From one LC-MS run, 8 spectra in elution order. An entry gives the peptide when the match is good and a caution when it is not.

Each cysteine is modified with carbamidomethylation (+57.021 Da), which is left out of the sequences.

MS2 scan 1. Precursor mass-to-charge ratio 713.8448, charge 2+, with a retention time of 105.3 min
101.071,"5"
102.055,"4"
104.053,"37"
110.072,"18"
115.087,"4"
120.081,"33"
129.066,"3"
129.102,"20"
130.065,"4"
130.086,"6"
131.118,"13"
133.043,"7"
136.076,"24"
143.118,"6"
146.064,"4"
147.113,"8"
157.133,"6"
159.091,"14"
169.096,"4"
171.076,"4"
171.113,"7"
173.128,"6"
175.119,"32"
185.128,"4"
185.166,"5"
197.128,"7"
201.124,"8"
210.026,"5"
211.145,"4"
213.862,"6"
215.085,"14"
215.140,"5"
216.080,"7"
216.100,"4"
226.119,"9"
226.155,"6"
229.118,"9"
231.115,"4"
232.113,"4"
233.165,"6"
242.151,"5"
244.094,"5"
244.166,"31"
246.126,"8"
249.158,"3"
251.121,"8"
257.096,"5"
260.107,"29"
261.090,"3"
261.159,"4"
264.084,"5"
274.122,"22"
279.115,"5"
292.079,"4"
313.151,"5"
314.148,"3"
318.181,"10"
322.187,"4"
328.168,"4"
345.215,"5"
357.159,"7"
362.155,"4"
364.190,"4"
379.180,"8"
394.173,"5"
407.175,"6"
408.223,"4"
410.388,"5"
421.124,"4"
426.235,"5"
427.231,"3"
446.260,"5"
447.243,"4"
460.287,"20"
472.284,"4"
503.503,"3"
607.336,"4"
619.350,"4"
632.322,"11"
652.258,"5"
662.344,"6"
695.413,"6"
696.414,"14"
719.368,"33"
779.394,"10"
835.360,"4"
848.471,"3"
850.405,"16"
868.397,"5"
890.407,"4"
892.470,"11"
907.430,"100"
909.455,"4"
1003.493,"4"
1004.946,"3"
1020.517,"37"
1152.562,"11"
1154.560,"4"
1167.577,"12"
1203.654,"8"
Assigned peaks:
m/z 147.11: y1+ +K
m/z 244.17: y2+ +P
m/z 345.22: y3+ +T
m/z 446.26: y4+ +T
m/z 632.32: y6+ +AD
m/z 779.39: y7+ +F
m/z 892.47: y8+ +L
m/z 1152.56: y10+ +ME
m/z 274.12: b2+ +IC
m/z 129.10: y1-H2O+
m/z 130.09: y1-NH3+
m/z 226.16: y2-H2O+
m/z 246.13: a2+
m/z 421.12: int CME
m/z 102.06: immonium E
m/z 104.05: immonium M
m/z 120.08: immonium F
m/z 133.04: immonium C(cam)
Potential peptides:
- ICMELFADTTPK at M+1 | 99%
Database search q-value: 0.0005

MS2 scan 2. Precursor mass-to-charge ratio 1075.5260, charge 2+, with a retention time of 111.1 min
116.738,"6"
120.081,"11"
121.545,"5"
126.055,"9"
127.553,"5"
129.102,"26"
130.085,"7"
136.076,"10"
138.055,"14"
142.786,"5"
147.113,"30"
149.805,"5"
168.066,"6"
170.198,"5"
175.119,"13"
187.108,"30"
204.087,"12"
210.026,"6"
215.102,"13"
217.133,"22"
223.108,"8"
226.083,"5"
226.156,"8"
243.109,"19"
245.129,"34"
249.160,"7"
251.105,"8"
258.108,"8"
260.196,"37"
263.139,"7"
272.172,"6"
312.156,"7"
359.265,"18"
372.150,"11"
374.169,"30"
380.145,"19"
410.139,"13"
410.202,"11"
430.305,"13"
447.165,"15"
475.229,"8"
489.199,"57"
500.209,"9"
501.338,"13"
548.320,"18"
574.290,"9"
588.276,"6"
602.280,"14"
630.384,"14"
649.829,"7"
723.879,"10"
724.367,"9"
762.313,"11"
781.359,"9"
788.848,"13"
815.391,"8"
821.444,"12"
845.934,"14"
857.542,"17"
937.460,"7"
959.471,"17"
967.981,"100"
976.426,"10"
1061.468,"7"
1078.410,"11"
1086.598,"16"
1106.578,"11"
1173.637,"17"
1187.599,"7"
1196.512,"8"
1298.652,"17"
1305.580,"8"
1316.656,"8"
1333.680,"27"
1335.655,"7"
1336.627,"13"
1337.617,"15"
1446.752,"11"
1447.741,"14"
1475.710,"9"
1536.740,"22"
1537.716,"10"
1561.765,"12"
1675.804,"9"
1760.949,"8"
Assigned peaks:
m/z 175.12: y1+ +R
m/z 548.32: y4+ +PLY
m/z 821.44: y7+ +TTA
m/z 1106.58: y10+ +AVD
m/z 1336.63: y12+ +DD
m/z 1536.74: y14+ +SI
m/z 243.11: b2+ +NQ
m/z 372.15: b3+ +E
m/z 500.21: b4+ +Q
m/z 226.08: b2-NH3+
m/z 136.08: immonium Y
Potential peptides:
- NQEQLSIDDAVDTTAPLYR at M+1 | 90%
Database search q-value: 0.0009

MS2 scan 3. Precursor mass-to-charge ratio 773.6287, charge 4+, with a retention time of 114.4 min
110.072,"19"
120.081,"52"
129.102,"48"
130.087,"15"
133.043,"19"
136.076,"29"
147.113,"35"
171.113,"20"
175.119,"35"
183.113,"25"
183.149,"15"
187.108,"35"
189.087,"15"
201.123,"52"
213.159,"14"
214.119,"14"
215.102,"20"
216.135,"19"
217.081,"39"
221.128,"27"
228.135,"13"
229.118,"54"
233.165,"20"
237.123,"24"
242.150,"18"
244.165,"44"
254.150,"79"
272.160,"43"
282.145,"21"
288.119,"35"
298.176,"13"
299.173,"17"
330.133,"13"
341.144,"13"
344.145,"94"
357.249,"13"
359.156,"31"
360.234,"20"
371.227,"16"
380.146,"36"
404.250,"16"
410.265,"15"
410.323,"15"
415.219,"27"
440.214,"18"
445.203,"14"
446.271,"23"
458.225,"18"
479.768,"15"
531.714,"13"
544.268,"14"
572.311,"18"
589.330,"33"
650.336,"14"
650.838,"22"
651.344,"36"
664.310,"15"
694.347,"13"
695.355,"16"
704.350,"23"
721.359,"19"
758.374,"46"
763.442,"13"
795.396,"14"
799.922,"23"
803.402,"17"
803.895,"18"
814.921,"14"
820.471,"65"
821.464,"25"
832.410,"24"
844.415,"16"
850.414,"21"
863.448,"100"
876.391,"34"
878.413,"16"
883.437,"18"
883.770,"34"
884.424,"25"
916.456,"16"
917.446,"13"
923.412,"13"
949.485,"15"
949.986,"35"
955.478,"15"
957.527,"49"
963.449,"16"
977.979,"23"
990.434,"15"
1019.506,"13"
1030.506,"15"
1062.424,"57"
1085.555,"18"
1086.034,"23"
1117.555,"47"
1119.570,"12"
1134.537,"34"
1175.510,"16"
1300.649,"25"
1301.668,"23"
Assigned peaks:
m/z 175.12: y1+ +R
m/z 446.27: y4+ +GLT
m/z 763.44: y7+ +GFI
m/z 820.47: y8+ +G
m/z 957.53: y9+ +H
m/z 1117.56: y10+ +C
m/z 758.37: y14++
m/z 814.92: y15++ +L
m/z 863.45: y16++ +P
m/z 977.98: y18++ +ND
m/z 1085.56: y20++ +SK
m/z 795.40: y22+++ +DV
m/z 883.44: y24+++ +TY
m/z 916.46: y25+++ +V
m/z 229.12: b2+ +LD
m/z 344.15: b3+ +D
m/z 544.27: b5+ +VT
m/z 721.36: y13-NH3++
m/z 990.43: b9-H2O+
m/z 201.12: a2+
m/z 254.15: int GLT-H2O
m/z 272.16: int GLT
m/z 380.15: int TYD
m/z 440.21: int NDPL
m/z 445.20: int SKND
m/z 110.07: immonium H
m/z 120.08: immonium F
m/z 133.04: immonium C(cam)
m/z 136.08: immonium Y
m/z 883.77: y24+++ 13C
Potential peptides:
- LDDVTYDVSKNDPLGNNLCHGGFIGLTR at M+1 | 98%
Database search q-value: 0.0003

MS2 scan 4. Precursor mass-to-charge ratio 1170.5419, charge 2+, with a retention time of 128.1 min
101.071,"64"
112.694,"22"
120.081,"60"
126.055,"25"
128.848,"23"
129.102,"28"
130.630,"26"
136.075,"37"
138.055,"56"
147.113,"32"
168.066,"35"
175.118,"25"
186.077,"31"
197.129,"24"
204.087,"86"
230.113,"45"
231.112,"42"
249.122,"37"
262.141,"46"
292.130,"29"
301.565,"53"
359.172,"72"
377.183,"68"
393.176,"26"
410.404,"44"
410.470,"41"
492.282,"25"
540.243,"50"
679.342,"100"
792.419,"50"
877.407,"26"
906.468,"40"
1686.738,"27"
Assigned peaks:
m/z 147.11: y1+ +K
m/z 262.14: y2+ +D
m/z 679.34: y6+
m/z 792.42: y7+ +L
m/z 906.47: y8+ +N
m/z 1686.74: y15+
m/z 249.12: b2+ +FT
m/z 377.18: b3+ +Q
m/z 540.24: b4+ +Y
m/z 129.10: y1-H2O+
m/z 231.11: b2-H2O+
m/z 359.17: b3-H2O+
m/z 230.11: int TQ
m/z 292.13: int QY
m/z 393.18: int TQY
m/z 101.07: immonium Q
m/z 120.08: immonium F
m/z 136.08: immonium Y
Potential peptides:
- FTQYLASNNCSFNLGNFVDK at M+1 | 90%
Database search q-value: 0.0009

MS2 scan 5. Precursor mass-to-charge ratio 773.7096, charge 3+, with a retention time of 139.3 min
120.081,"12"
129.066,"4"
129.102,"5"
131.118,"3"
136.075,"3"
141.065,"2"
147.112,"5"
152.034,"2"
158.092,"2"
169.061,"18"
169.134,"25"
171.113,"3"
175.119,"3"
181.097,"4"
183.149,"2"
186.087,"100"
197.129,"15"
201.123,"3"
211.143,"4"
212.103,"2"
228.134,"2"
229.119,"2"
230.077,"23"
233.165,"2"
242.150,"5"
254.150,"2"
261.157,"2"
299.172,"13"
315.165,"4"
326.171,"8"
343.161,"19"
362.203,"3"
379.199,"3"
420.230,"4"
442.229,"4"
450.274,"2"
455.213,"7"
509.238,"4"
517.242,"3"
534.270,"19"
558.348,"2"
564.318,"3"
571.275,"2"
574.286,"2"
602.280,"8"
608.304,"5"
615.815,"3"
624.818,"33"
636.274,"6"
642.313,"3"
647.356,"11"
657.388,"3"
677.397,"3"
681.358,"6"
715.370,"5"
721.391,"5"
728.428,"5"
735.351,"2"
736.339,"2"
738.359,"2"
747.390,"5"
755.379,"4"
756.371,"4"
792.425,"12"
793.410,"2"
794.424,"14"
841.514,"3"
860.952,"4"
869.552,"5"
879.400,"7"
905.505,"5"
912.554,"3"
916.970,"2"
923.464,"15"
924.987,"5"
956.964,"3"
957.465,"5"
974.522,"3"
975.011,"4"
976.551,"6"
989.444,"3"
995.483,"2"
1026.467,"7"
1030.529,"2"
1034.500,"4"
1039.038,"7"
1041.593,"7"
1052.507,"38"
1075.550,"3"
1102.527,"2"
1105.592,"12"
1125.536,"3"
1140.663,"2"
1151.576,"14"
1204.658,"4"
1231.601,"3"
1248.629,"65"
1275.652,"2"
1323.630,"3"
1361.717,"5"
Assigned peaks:
m/z 175.12: y1+ +R
m/z 636.27: y5+
m/z 735.35: y6+ +V
m/z 879.40: y8+ +SG
m/z 1026.47: y9+ +F
m/z 1125.54: y10+ +V
m/z 1323.63: y12+ +PT
m/z 171.11: b2+ +LG
m/z 995.48: b9+
m/z 158.09: y1-NH3+
m/z 957.47: y17-H2O++
m/z 120.08: immonium F
m/z 136.08: immonium Y
Potential peptides:
- LGSEGYFIQPTVFSGVTDNMR at M+1 | 65%

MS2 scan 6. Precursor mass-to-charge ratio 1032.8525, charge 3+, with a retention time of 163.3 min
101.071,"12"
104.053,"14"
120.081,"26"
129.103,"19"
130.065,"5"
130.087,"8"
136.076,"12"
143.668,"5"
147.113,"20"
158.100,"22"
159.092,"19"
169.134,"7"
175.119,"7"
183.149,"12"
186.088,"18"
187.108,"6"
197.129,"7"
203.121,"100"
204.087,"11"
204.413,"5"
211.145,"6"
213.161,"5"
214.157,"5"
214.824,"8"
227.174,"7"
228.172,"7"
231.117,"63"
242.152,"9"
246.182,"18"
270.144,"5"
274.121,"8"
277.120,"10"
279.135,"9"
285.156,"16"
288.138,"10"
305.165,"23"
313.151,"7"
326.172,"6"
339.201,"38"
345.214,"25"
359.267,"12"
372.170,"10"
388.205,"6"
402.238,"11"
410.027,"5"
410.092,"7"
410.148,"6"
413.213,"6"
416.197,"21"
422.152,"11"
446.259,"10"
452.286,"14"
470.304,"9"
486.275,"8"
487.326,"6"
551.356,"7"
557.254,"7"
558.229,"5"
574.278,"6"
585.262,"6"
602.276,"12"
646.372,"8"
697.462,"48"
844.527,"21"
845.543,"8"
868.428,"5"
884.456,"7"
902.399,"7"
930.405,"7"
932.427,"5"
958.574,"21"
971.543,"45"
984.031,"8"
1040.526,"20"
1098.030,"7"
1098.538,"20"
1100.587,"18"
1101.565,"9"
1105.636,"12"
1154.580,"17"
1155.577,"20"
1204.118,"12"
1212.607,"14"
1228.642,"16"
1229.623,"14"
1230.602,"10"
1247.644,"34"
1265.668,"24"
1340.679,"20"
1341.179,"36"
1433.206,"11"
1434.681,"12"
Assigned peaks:
m/z 147.11: y1+ +K
m/z 246.18: y2+ +V
m/z 359.27: y3+ +I
m/z 487.33: y4+ +Q
m/z 697.46: y6+ +PL
m/z 844.53: y7+ +F
m/z 958.57: y8+ +N
m/z 1105.64: y9+ +F
m/z 1265.67: y10+ +C
m/z 1040.53: y17++
m/z 1098.03: y18++ +D
m/z 1154.58: y19++ +L
m/z 1204.12: y20++ +V
m/z 1247.64: y21++ +S
m/z 1340.68: y22++ +W
m/z 1433.21: y24++ +GQ
m/z 231.12: b2+ +MV
m/z 288.14: b3+ +G
m/z 416.20: b4+ +Q
m/z 602.28: b5+ +W
m/z 129.10: y1-H2O+
m/z 130.09: y1-NH3+
m/z 228.17: y2-H2O+
m/z 470.30: y4-NH3+
m/z 203.12: a2+
m/z 388.21: a4+
m/z 574.28: a5+
m/z 183.15: int PL-CO
m/z 186.09: int GQ
m/z 187.11: int SV
m/z 211.15: int PL
m/z 213.16: int VL
m/z 214.16: int LQ-CO
m/z 242.15: int LQ
m/z 274.12: int WS
m/z 285.16: int VGQ
m/z 339.20: int PLQ
m/z 422.15: int CFN
m/z 452.29: int PLQI
m/z 486.28: int WSVL
m/z 551.36: int PLQIV
m/z 101.07: immonium Q
m/z 104.05: immonium M
m/z 120.08: immonium F
m/z 159.09: immonium W
m/z 1098.54: y18++ 13C
m/z 1341.18: y22++ 13C
Potential peptides:
- MVGQWSVLDDRGQNMICFNFPLQIVK at M+1 | 99%
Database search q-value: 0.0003

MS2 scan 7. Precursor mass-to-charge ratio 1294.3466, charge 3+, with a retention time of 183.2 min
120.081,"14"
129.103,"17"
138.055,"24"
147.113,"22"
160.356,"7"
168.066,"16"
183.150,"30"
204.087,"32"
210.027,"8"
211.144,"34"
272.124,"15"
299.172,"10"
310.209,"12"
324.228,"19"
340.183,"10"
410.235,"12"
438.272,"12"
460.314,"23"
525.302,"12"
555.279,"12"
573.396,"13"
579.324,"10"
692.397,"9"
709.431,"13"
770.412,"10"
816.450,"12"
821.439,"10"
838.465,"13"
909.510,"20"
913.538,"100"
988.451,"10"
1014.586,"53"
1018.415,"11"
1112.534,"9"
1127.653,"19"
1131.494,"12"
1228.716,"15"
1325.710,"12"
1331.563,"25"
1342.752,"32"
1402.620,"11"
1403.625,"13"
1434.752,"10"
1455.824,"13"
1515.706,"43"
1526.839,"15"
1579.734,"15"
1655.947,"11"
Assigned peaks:
m/z 147.11: y1+ +K
m/z 460.31: y4+ +TIV
m/z 573.40: y5+ +I
m/z 913.54: y8+ +PQD
m/z 1014.59: y9+ +T
m/z 1127.65: y10+ +L
m/z 1228.72: y11+ +T
m/z 1342.75: y12+ +N
m/z 1455.82: y13+ +L
m/z 1655.95: y15+ +EA
m/z 1018.42: b9+
m/z 1131.49: b10+ +L
m/z 1331.56: b12+ +AE
m/z 1402.62: b13+ +A
m/z 1515.71: b14+ +I
m/z 129.10: y1-H2O+
m/z 1325.71: y12-NH3+
m/z 410.24: b4-H2O+
m/z 183.15: int IP-CO
m/z 211.14: int IP
m/z 272.12: int AEA
m/z 299.17: int ALN
m/z 324.23: int IPI
m/z 438.27: int PILN
m/z 525.30: int PILNS
m/z 555.28: int PQDIT
m/z 1403.63: b13+ 13C
Potential peptides:
- AIKDECDADLAEAIPILNSALEALNTLTPQDITIVK at M+2 | 60%
- AIKDECDADLAEAIPILN(deam)SALEALNTLTPQDITIVK at M+1 | 30%

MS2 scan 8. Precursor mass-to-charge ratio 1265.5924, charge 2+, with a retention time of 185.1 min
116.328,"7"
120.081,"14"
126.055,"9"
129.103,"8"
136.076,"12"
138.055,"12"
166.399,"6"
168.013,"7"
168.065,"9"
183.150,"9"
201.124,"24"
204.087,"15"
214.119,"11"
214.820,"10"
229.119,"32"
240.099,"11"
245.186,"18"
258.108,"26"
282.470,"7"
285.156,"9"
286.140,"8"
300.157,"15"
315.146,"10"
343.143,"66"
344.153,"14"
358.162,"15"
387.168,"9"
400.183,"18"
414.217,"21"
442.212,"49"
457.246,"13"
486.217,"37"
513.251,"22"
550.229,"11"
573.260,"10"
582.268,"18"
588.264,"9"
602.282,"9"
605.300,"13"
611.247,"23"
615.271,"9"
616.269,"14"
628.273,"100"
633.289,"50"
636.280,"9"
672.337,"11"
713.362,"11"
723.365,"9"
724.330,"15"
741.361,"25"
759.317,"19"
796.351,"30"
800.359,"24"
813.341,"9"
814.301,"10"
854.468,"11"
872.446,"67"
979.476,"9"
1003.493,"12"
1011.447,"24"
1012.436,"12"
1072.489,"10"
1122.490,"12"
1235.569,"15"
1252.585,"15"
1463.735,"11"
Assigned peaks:
m/z 245.19: y2+ +LI
m/z 872.45: y8+
m/z 229.12: b2+ +DI
m/z 358.16: b3+ +E
m/z 486.22: b4+ +Q
m/z 633.29: b5+ +F
m/z 796.35: b6+ +Y
m/z 1011.45: b8+ +NT
m/z 1252.59: b10+ +QI
m/z 615.27: b5-H2O+
m/z 616.27: b5-NH3+
m/z 1122.49: b9-NH3+
m/z 1235.57: b10-NH3+
m/z 201.12: a2+
m/z 285.16: int NVA
m/z 286.14: int VAD
m/z 300.16: int ADL
m/z 343.14: int PMN
m/z 400.18: int NVAD
m/z 442.21: int PMNV
m/z 513.25: int PMNVA
m/z 628.27: int PMNVAD
m/z 120.08: immonium F
m/z 136.08: immonium Y
Potential peptides:
- DIEQFYNTQIEEM(ox)PMNVADLI at M+1 | 85%
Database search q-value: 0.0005

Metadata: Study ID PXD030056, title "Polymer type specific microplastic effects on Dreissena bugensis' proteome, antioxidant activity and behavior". The sample originates from Dreissena rostriformis bugensis. The sample: material: digestive gland. The protease here was trypsin. Note that the instrument was Q Exactive HF-X.